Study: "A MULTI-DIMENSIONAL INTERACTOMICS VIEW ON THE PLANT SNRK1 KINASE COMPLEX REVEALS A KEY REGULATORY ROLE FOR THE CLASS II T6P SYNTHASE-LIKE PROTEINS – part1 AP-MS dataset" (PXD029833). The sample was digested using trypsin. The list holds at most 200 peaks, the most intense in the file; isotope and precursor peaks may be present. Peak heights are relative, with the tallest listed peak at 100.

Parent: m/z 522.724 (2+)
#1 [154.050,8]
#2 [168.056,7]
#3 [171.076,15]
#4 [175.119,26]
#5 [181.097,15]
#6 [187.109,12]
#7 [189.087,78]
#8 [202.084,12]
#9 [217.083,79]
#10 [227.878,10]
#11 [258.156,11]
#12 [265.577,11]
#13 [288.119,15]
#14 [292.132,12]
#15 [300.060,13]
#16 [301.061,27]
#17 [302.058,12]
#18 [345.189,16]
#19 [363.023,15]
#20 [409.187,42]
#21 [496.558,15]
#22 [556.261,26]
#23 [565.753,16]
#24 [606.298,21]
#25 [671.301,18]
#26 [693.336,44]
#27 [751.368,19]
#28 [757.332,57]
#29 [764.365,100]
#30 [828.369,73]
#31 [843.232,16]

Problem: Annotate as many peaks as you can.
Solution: y1 +R = 175.119 | y3 +SM(ox) = 409.187 | y4 +F = 556.261 | y6 +SN = 757.332 | y7 +A = 828.369 | b2 +SE = 217.083 | b3 +A = 288.119 | y2-CH4SO = 258.156 | y3-CH4SO = 345.189 | y5-CH4SO = 606.298 | y6-CH4SO = 693.336 | y7-CH4SO = 764.365 | a2 = 189.087 | int. SN = 202.084

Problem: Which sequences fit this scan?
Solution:
1) SEASNFSM(ox)R | 99%

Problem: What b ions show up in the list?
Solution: b2 and b3.